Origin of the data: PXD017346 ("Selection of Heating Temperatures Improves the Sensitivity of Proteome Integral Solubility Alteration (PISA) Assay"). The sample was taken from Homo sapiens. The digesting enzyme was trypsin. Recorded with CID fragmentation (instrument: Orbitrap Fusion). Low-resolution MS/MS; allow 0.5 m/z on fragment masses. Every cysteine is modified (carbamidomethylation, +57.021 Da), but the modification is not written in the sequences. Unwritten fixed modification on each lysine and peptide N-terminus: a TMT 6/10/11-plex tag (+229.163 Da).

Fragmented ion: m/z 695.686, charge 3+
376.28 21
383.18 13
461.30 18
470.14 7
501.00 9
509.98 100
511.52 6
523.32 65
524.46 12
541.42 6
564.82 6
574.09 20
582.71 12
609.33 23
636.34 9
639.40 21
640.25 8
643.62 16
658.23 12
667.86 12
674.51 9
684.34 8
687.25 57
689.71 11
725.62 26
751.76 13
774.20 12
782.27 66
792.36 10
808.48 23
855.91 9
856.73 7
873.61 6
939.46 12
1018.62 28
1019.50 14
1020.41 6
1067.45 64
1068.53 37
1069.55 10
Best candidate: ACDESFQPLGDIM(+15.99)K (very strong)
Modified residues: oxidation on M13 | Chemical formula: C84[13C]8H147N19[15N]2O29S2 | Share of listed intensity explained: 80% | Protein: GRB10-interacting GYF protein 2 (GIGYF2, Q6Y7W6)
Annotated peaks: 376.28 is y1 | 523.32 is y2 | 636.34 is y3 | 808.48 is y5 | 1018.62 is y7 | 509.98 is y7++ | 574.09 is y8++ | 461.30 is b2 | 792.36 is b5 | 939.46 is b6 | 470.14 is b6++ | 1067.45 is b7 | 582.71 is b8++ | 639.40 is b9++ | 667.86 is b10++ | 725.62 is b11++ | 782.27 is b12++ | 501.00 is y7-H2O++ | 564.82 is y8-H2O++ | 687.25 is b4-H2O | 689.71 is p-H2O+++ | 524.46 is y2 isotope | 1019.50 is y7 isotope | 1068.53 is b7 isotope